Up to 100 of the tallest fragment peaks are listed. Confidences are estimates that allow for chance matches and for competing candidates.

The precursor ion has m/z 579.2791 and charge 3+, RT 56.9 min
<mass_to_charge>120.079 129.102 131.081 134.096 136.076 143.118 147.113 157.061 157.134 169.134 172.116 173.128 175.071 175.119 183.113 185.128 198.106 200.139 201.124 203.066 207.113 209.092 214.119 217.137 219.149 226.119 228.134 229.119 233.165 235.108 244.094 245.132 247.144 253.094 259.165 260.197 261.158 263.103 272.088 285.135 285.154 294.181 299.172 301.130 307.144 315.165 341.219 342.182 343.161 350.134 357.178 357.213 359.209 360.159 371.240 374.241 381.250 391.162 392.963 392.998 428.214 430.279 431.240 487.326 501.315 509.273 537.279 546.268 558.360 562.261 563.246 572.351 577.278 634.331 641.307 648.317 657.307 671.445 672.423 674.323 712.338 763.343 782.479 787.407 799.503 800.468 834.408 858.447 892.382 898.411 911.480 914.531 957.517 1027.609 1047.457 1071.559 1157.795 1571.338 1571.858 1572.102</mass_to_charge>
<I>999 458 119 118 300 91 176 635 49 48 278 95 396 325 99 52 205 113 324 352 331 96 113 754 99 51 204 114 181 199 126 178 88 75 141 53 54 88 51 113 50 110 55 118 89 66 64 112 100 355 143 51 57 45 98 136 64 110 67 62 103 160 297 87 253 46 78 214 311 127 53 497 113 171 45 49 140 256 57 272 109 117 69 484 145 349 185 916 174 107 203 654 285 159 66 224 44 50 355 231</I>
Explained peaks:
- y1 +K, 147.113
- y2 +F, 294.181
- y3 +H, 431.240
- y4 +D, 546.268
- y5 +Q, 674.323
- y6 +I, 787.407
- y7 +A, 858.447
- y8 +V, 957.517
- y9 +N, 1071.559
- b2 +SD, 203.066
- y1-18, 129.102
- b3-18, 272.088
- a2, 175.071
- NVA internal, 285.154
- DLN internal, 343.161
- DSF internal, 350.134
- IQD internal, 357.178
- AIQD internal, 428.214
- Imm-F, 120.079
Peptide: SDSFDLNVAIQDHFK
Reliability: 99%
Chemical formula: C77H114N20O26
Precursor mass error: -3.4 ppm
Share of listed intensity explained: 32%
Bond coverage: 10 of 14
From protein: DUF1681 domain-containing protein (G4V5L5)
Observed mass: 1734.815 Da
Probably mixed in: MLDQLALNLK (2+, m/z 579.83): b2 245.132, y2 260.197, b3 360.159, y3 374.241, y4 487.326, y5 558.360, y6 671.445, y7 799.503, y8 914.531, y9 1027.609

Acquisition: Sample source (organism): Schistosoma mansoni. The sample: material: esophageal fragment; time: adult, 45 days after mouse infection. Proteolytic enzyme: trypsin.